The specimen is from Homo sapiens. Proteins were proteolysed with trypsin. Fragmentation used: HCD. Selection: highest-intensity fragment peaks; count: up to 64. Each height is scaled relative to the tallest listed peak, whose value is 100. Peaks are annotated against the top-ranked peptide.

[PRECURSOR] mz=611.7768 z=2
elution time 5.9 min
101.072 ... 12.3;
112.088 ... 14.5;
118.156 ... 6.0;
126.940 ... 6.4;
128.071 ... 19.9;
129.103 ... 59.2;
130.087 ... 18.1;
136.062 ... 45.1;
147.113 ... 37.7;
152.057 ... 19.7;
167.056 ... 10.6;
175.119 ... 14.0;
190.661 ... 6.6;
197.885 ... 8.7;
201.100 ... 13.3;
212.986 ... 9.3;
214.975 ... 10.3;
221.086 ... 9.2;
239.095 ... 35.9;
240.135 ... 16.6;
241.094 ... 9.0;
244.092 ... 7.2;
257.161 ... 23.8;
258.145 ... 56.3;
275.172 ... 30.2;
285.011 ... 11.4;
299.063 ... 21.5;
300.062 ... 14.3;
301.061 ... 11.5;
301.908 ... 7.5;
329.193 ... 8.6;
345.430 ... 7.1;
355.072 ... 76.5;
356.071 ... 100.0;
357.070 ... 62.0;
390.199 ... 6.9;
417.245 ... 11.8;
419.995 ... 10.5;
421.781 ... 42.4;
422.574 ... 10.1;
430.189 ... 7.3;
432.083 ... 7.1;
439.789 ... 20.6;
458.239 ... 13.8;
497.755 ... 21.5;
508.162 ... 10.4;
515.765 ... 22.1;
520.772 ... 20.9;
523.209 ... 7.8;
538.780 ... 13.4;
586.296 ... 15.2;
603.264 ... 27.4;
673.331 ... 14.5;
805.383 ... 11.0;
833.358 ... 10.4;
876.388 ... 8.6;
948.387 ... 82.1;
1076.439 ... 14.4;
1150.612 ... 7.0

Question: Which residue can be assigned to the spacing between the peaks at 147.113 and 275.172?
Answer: That is a gap of 128.059, so it matches glutamine (Q) (residue mass 128.059).

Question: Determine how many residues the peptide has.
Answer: Length: 10 residues.

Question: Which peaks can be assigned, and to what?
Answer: 147.113 -> y1; 275.172 -> y2; 390.199 -> y3; 329.193 -> b3; 458.239 -> b4; 586.296 -> b5; 673.331 -> b6; 833.358 -> b7; 948.387 -> b8; 1076.439 -> b9; 129.103 -> y1-H2O; 130.087 -> y1-NH3; 257.161 -> y2-H2O; 258.145 -> y2-NH3; 603.264 -> precursor-NH3²⁺; 101.072 -> imm Q; 112.088 -> imm R-NH3

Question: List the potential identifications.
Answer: RTAEQSC(cam)DQK
Probability: 99%

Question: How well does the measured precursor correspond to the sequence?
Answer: Calculated m/z 611.7777 implies an error of -1.4 ppm.

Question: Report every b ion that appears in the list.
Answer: b3, b4, b5, b6, b7, b8 and b9.

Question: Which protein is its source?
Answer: E3 ubiquitin-protein ligase UHRF1 (UHRF1, Q96T88), residues 491 to 500.

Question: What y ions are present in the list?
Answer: y1, y2 and y3.